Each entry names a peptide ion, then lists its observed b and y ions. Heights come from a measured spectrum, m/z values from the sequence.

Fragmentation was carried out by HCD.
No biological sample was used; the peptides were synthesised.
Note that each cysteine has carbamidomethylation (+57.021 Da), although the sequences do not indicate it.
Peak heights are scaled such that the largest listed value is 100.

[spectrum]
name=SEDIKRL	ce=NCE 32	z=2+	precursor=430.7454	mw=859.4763
132.1019 / 3 <y1>
217.0819 / 34 <b2>
265.1947 / 17 <y4^2>
288.2030 / 10 <y2>
322.7081 / 19 <y5^2>
332.1089 / 25 <b3>
365.1981 / 6 <b6^2>
387.2294 / 9 <y6^2>
416.2980 / 47 <y3>
529.3820 / 42 <y4>
644.4090 / 100 <y5>
773.4516 / 9 <y6>

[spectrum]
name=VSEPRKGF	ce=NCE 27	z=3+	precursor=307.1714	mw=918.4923
166.0863 / 5 <y1>
223.1077 / 3 <y2>
302.6819 / 47 <y5^2>
351.2027 / 2 <y3>
367.2032 / 2 <y6^2>
410.7192 / 36 <y7^2>
507.3038 / 3 <y4>
604.3566 / 100 <y5>
733.3992 / 1 <y6>

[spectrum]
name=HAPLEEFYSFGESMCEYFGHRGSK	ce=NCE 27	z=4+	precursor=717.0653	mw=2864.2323
147.1128 / 8 <y1>
209.1033 / 10 <b2>
339.1663 / 5 <b6^2>
412.7005 / 6 <b7^2>
419.2401 / 8 <b4>
447.2674 / 3 <y4>
494.2322 / 4 <b8^2>
537.7482 / 9 <b9^2>
548.2827 / 14 <b5>
597.9241 / 6 <y15^3>
620.7800 / 6 <y10^2>
626.9348 / 3 <y16^3>
641.3478 / 5 <y6>
677.3253 / 65 <b6>
681.2892 / 4 <y17^3>
686.3003 / 4 <y11^2>
729.8163 / 17 <y12^2>
730.3120 / 15 <y18^3>
788.4162 / 5 <y7>
794.3376 / 14 <y13^2>
822.8483 / 100 <y14^2>
824.3937 / 67 <b7>
896.3825 / 56 <y15^2>
939.8985 / 82 <y16^2>
951.4796 / 9 <y8>
987.4570 / 15 <b8>
1021.4302 / 25 <y17^2>
1074.4891 / 6 <b9>

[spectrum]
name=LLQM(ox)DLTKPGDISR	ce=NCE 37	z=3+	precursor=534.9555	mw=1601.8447
175.1190 / 6 <y1>
227.1754 / 6 <b2>
262.1510 / 3 <y2>
322.6718 / 14 <y6^2>
375.2350 / 23 <y3>
386.7192 / 5 <y7^2>
437.2431 / 2 <y8^2>
490.2620 / 4 <y4>
493.7851 / 4 <y9^2>
547.2834 / 14 <y5>
551.2986 / 7 <y10^2>
617.2963 / 2 <b5>
624.8163 / 6 <y11^2>
644.3362 / 100 <y6>
688.8456 / 2 <y12^2>
745.3876 / 2 <y13^2>
772.4312 / 14 <y7>
873.4789 / 16 <y8>
986.5629 / 5 <y9>
1101.5898 / 6 <y10>